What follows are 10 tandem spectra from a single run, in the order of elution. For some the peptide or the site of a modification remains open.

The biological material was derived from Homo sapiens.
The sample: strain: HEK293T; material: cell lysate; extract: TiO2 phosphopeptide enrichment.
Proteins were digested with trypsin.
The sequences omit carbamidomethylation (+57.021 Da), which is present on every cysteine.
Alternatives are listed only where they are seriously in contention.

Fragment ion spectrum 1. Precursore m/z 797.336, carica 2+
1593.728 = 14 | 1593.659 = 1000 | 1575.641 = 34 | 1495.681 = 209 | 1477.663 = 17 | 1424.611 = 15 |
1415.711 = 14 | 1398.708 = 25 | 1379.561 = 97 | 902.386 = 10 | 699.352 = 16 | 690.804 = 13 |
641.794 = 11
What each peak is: 902.386 (y7+), 1379.561 (y11+), 1593.659 (parent+)
Call: VDGPRS[Phospho]PSY[Phospho]GRSR [0.35]; VDGPRS[Phospho]PSYGRS[Phospho]R [0.15]; VDGPRS[Phospho]PS[Phospho]YGRSR [0.10]; anything else [0.40]
Same sequence; the site is what is uncertain.

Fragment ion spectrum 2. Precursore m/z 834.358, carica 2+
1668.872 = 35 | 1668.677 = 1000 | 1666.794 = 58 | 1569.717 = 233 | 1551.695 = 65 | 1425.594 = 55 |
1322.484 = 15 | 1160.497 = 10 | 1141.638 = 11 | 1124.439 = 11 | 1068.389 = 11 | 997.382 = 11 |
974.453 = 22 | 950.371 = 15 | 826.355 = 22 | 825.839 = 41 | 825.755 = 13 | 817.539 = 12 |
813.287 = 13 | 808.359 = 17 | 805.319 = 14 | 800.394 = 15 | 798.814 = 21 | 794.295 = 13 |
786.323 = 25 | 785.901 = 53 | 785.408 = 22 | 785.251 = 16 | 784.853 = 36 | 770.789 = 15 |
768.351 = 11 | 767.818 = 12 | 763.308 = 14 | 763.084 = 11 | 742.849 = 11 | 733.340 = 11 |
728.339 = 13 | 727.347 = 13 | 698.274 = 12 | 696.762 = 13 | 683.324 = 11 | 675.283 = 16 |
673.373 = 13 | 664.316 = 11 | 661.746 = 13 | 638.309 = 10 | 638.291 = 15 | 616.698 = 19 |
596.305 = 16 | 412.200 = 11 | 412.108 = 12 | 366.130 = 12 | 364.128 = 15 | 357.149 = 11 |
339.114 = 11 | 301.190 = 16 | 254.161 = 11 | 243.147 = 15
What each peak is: 301.190 (y3+), 800.394 (y9+), 974.453 (y11+), 1425.594 (y16+), 357.149 (b4+), 1124.439 (y12-NH3+), 664.316 (y16-H3PO4++), 728.339 (y17-H3PO4++), 825.839 (parent-NH3++)
Call: NQGGGLS[Phospho]SSGAGEGQGPK [0.80]; anything else [0.20]

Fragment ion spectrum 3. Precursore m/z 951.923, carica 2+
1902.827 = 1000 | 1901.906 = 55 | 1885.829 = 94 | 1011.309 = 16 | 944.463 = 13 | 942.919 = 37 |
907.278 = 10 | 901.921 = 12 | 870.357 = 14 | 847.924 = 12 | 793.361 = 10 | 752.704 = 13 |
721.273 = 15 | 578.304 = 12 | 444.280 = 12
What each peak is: 444.280 (y4+), 721.273 (b12-H2O++), 870.357 (b15-NH3++), 942.919 (parent-H2O++), 1902.827 (parent+)
Call: HATNTVY[Phospho]ETTCTPISK [0.20]; HATNTVYETTCT[Phospho]PISK [0.20]; HATNT[Phospho]VYETTCTPISK [0.05]; HATNTVYET[Phospho]TCTPISK [0.05]; anything else [0.50]
Same sequence; the site is what is uncertain.

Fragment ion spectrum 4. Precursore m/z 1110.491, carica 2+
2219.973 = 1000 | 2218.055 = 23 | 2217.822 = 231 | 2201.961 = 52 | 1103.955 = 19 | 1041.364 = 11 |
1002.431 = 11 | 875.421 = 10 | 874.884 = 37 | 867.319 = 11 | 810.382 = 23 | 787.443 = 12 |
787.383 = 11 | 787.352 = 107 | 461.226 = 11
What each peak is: 874.884 (y17++), 810.382 (b10+), 1002.431 (y20-NH3++), 2219.973 (parent+)
Call: AGASGQPPSGPPGTGNEYGVS[Phospho]PR [0.45]; AGASGQPPSGPPGTGNEY[Phospho]GVSPR [0.05]; anything else [0.50]
Same sequence; the site is what is uncertain.

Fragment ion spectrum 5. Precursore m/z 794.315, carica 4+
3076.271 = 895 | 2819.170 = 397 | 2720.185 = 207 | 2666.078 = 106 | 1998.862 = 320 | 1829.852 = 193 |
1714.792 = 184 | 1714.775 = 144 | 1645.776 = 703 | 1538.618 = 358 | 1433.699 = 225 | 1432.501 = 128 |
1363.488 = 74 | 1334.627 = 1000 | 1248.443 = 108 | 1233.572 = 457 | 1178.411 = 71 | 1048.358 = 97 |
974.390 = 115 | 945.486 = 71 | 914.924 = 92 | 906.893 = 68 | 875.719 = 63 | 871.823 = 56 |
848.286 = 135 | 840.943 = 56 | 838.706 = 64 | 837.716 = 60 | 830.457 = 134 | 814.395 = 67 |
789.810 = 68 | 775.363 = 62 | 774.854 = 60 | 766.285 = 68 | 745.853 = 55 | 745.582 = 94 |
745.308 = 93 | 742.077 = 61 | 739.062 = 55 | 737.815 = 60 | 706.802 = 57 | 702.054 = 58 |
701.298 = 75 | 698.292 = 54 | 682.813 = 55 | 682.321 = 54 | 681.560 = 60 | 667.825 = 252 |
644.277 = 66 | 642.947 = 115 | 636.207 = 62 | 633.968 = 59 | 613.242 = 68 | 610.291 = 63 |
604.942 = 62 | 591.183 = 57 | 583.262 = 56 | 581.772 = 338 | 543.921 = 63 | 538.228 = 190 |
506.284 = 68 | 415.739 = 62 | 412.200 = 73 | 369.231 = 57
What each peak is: 369.231 (y3+), 506.284 (y4+), 830.457 (y8+), 415.739 (y8++), 945.486 (y9+), 581.772 (y11++), 1233.572 (y12+), 1334.627 (y13+), 667.825 (y13++), 1433.699 (y14+), 774.854 (y15++), 1645.776 (y16+), 906.893 (y17++), 642.947 (y18+++), 636.207 (b6+), 848.286 (b8+), 1048.358 (b10+), 1248.443 (b12+), 814.395 (y16-H2O++), 1714.792 (y17-H3PO4+), 914.924 (y18-H3PO4++), 2819.170 (y27-H3PO4+), 538.228 (b6-H3PO4+), 789.810 (parent-H2O++++), 591.183 (int. PNS[Phospho]PD), 775.363 (y15++ isotope)
Call: AGEPNS[Phospho]PDAEEANS[Phospho]PDVTAGCDPAGVHPPR [0.99]
PTMs: phosphorylation on S6 and phosphorylation on S14 | Source protein: RNA cytosine C(5)-methyltransferase NSUN2 (NSUN2, Q08J23)

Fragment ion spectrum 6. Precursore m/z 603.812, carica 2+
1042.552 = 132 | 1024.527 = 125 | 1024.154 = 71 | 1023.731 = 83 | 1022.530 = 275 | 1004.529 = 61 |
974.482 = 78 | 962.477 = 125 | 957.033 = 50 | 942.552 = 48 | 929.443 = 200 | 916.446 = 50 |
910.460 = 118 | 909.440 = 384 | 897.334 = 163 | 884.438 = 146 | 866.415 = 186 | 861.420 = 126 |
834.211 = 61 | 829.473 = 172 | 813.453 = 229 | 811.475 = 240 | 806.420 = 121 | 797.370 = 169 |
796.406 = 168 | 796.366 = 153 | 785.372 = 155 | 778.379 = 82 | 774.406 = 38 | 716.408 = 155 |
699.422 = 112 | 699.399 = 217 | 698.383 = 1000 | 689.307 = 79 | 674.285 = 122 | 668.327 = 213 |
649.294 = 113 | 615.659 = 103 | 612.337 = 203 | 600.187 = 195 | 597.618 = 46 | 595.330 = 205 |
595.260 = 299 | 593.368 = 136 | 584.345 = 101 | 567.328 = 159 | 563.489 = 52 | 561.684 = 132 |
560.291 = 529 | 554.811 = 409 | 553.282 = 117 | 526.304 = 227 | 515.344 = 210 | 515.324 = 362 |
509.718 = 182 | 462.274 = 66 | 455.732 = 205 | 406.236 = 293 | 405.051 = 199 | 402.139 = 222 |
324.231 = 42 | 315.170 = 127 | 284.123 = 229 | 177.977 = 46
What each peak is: 515.324 (y5+), 796.366 (y7+), 909.440 (y8+), 1022.530 (y9+), 560.291 (y10++), 584.345 (y6-H3PO4+), 698.383 (y7-H3PO4+), 811.475 (y8-H3PO4+), 406.236 (y8-H3PO4++), 1004.529 (y9-H2O+), 674.285 (b6-H2O+), 554.811 (parent-H3PO4++), 324.231 (int. PLL)
Call: SPLLNS[Phospho]PTVAK [0.98]
PTMs: phosphorylation on S6 | Source protein: Homeobox protein Hox-A3 (HOXA3, O43365)

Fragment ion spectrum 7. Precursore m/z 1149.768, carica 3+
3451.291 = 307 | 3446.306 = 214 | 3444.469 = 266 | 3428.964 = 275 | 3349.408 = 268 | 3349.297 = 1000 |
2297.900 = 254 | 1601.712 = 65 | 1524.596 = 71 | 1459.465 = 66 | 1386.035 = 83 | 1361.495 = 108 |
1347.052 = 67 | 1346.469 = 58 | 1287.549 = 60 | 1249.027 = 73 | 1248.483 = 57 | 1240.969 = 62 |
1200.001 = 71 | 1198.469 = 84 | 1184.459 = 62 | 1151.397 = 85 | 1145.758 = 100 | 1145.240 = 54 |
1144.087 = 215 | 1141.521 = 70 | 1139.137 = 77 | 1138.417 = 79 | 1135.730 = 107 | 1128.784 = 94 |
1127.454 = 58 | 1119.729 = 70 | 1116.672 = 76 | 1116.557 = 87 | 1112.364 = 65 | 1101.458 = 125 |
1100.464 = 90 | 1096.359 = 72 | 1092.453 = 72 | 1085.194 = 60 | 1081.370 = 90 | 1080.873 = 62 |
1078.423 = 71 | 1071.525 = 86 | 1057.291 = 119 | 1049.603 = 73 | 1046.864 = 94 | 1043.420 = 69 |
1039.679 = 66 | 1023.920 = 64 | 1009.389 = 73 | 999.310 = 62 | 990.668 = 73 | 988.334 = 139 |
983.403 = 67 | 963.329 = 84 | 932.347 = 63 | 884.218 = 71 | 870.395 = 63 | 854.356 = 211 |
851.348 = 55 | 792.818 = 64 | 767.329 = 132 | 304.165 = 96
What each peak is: 304.165 (y2+), 767.329 (y6+), 854.356 (y7+), 983.403 (y8+), 988.334 (y15++), 1080.873 (y17++), 1346.469 (y22++), 870.395 (b8+), 1287.549 (b12+), 2297.900 (b20+), 1361.495 (y23-H3PO4++), 1144.087 (parent-NH3+++), 1081.370 (y17++ isotope)
Call: TPDLSNQNSSDQANEEWET[Phospho]AS[Phospho]ESSDFNER [0.85]; anything else [0.15]
PTMs: phosphorylation on T19 and phosphorylation on S21 | Source protein: Protein PRRC2C (PRRC2C, Q9Y520)

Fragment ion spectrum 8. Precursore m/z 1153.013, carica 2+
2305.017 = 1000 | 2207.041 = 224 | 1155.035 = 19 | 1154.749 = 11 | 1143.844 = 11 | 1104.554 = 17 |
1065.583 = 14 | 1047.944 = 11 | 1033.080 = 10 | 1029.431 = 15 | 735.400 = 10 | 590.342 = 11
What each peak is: 735.400 (y6+), 1029.431 (b19++), 2305.017 (parent+)
Call: VISDSESDIGGS[Phospho]DVEFKPDTK [0.20]; VISDSES[Phospho]DIGGSDVEFKPDTK [0.15]; VIS[Phospho]DSESDIGGSDVEFKPDTK [0.10]; VISDS[Phospho]ESDIGGSDVEFKPDTK [0.10]; anything else [0.45]
Same sequence; the site is what is uncertain.

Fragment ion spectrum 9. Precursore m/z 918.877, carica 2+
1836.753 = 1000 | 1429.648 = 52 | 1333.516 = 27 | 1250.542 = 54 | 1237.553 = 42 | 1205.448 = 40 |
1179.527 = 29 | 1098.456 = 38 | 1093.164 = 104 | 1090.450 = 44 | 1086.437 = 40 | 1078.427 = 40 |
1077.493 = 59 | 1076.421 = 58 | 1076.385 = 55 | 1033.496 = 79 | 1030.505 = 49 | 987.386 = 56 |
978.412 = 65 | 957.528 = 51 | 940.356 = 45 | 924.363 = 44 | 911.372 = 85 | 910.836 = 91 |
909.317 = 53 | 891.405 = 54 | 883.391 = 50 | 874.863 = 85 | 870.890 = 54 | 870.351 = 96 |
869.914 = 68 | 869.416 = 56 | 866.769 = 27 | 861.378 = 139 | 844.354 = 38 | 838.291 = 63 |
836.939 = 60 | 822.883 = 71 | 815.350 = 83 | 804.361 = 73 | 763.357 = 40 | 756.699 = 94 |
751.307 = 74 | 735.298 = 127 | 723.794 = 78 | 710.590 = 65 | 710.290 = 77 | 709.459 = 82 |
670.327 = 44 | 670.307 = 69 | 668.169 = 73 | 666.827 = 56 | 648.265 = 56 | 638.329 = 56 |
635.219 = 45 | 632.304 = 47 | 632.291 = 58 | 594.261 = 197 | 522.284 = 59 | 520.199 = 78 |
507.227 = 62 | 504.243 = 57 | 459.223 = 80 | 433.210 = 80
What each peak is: 507.227 (y5+), 594.261 (y6+), 1076.421 (y10+), 1205.448 (y11+), 1333.516 (y12+), 723.794 (y13++), 504.243 (b5+), 632.304 (b6+), 804.361 (y8-H2O+), 891.405 (y9-H3PO4+), 978.412 (y10-H3PO4+)
Call: GFDALQESS[Phospho]LDSGMSGR [0.70]; GFDALQES[Phospho]SLDSGMSGR [0.15]; anything else [0.15]
Same sequence; the site is what is uncertain.
Source protein: E1A-binding protein p400 (EP400, Q96L91)

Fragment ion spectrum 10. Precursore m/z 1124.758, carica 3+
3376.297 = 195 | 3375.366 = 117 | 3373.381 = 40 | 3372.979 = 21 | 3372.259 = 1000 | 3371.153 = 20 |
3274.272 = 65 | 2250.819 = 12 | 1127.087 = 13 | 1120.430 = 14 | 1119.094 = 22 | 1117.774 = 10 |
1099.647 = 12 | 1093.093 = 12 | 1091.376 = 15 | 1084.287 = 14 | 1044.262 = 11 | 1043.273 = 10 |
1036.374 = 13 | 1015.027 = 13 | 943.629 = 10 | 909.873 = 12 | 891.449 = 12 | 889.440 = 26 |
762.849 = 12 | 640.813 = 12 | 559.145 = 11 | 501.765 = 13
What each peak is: 889.440 (y7+), 501.765 (y8++), 640.813 (y10++), 762.849 (y12++), 1036.374 (b8+), 1119.094 (parent-NH3+++), 3372.259 (parent+)
Call: Y[Phospho]FDTNSEVEEES[Phospho]EEDEDYIPSEDWKK [0.35]; YFDTNS[Phospho]EVEEES[Phospho]EEDEDYIPSEDWKK [0.10]; YFDT[Phospho]NSEVEEES[Phospho]EEDEDYIPSEDWKK [0.05]; anything else [0.50]
Same sequence; the site is what is uncertain.